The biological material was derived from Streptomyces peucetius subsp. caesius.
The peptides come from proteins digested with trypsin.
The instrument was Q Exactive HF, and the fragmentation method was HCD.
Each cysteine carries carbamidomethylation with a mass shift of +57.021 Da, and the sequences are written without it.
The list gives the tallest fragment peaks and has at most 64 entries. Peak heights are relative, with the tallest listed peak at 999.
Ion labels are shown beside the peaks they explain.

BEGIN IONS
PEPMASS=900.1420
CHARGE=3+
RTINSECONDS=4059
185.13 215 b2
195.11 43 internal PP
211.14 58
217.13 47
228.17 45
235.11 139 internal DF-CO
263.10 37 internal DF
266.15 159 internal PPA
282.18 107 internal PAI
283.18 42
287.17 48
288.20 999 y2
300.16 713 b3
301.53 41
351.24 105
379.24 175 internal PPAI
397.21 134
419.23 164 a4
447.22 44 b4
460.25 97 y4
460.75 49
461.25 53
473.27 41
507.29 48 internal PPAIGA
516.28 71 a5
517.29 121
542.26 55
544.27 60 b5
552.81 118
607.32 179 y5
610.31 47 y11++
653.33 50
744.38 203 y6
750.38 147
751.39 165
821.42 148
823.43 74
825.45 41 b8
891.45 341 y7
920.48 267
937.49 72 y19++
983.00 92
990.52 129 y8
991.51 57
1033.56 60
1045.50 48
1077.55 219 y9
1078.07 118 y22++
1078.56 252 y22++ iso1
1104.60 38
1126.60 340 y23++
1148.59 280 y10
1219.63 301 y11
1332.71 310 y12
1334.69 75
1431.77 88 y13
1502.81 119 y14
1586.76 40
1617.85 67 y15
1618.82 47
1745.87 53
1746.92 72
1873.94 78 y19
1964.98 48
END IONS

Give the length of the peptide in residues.
The peptide has 27 residues.

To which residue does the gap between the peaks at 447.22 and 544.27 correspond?
Here the gap is 97.05, a match for proline (P) with its residue mass of 97.05.

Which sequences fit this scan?
LADFPPAIGAGADAVLAASVFHFGDLR
Chance of being right: 99%